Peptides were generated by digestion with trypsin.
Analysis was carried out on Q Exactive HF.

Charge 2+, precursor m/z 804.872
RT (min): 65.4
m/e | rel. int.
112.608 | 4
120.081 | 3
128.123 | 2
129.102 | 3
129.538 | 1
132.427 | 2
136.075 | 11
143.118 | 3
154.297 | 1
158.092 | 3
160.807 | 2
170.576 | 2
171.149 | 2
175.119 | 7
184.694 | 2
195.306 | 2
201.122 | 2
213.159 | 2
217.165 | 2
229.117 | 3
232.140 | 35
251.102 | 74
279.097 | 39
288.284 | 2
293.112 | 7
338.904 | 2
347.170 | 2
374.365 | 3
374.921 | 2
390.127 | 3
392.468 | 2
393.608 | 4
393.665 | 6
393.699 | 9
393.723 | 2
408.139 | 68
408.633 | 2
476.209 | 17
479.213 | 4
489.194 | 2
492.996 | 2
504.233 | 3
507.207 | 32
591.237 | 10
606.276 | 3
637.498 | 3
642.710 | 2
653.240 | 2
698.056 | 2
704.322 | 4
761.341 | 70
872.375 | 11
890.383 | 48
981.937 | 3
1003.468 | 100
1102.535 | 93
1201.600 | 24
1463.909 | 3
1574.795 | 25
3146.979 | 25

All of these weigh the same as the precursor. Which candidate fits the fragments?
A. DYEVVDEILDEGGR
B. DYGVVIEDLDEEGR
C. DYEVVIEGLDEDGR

C

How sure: very strong
Ion assignments: 175.119 y1+; 232.140 y2+; 347.170 y3+; 476.209 y4+; 591.237 y5+; 704.322 y6+; 761.341 y7+; 890.383 y8+; 1003.468 y9+; 1102.535 y10+; 1201.600 y11+; 279.097 b2+; 408.139 b3+; 507.207 b4+; 606.276 b5+; 158.092 y1-NH3+; 872.375 y8-H2O+; 390.127 b3-H2O+; 489.194 b4-H2O+; 251.102 a2+; 479.213 a4+; 201.122 int. EV-CO; 213.159 int. VI; 229.117 int. EV; 293.112 int. YE; 136.075 Imm-Y